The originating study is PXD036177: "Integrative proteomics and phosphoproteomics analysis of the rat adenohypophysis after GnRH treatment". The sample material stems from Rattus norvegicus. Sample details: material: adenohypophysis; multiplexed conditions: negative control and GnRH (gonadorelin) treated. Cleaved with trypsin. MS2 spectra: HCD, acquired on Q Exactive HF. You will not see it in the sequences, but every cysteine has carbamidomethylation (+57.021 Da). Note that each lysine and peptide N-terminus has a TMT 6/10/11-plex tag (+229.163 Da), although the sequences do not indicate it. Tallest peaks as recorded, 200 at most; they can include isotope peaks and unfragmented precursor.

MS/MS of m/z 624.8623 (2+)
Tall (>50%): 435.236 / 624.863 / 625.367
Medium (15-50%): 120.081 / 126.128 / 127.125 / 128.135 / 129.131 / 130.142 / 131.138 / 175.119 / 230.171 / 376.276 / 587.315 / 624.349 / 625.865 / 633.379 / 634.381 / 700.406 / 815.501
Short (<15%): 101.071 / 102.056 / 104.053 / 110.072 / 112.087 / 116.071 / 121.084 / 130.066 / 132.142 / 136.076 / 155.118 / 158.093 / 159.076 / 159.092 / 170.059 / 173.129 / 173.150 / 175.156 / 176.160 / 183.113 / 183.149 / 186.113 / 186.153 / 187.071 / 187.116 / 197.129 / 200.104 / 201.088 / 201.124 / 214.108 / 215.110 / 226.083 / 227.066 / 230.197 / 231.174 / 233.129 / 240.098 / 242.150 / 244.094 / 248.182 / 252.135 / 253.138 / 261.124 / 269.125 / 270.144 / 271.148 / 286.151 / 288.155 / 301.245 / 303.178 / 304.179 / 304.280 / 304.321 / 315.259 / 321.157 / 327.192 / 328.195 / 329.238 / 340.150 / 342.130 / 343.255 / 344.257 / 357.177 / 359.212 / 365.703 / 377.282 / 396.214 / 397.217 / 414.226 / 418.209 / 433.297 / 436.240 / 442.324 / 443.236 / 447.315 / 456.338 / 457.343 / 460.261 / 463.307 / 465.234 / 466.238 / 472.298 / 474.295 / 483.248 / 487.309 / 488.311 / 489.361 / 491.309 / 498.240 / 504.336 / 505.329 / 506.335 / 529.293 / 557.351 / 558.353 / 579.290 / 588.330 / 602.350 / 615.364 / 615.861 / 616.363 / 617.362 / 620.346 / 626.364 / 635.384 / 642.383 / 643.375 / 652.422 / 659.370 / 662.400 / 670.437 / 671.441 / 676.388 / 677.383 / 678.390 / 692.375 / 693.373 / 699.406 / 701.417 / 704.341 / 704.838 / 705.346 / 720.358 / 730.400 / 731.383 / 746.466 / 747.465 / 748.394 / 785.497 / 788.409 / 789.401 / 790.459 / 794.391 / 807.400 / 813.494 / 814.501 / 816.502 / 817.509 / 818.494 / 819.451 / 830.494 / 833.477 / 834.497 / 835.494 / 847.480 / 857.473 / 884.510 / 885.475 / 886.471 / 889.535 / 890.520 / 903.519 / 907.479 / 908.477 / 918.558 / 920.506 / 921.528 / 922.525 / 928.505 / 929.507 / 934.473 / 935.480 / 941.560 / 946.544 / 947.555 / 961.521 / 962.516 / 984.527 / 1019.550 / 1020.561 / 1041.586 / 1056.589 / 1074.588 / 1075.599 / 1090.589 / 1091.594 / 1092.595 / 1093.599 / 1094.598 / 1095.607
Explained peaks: y1 +R at 175.119, y2 +Q at 303.178, y4 +FE at 579.290, y5 +I at 692.375, y6 +D at 807.400, b1 +V at 329.238, b2 +L at 442.324, b3 +D at 557.351, b4 +I at 670.437, b6 +FE at 946.544, y1-NH3 at 158.093, y2-NH3 at 286.151, b4-H2O at 652.422, b7-H2O at 1056.589, a1 at 301.245, prec++ at 624.863, imm Q at 101.071, imm E at 102.056, imm R-NH3 at 112.087, imm F at 120.081, cleaved tag at 230.171, reporter ion at 126.128, reporter ion at 127.125, reporter ion at 128.135, reporter ion at 129.131, reporter ion at 130.142, reporter ion at 131.138, imm F iso1 at 121.084, reporter ion iso1 at 132.142, cleaved tag iso1 at 231.174, y2 iso1 at 304.179, b3 iso1 at 558.353, prec++ iso1 at 625.367, prec++ iso2 at 625.865, prec++ iso3 at 626.364, b4 iso1 at 671.441, y5 iso1 at 693.373, b6 iso1 at 947.555
Suggested sequence: VLDIFEQR
Estimated probability: 98%
Calculated mass: 1247.7077 Da | Error: +1.9 ppm | Matched intensity: 45% | Bonds covered: 6 of 7 | Observed mass: 1247.710 Da | Residues whose order the peaks leave open: F5-E6
Further peaks fit a co-eluting peptide: LEDLLQDAQDEK (3+, m/z 625.68): y1 at 376.276, b2 at 472.298, y3 at 620.346, b4 at 700.406, b5 at 813.494, y6 at 934.473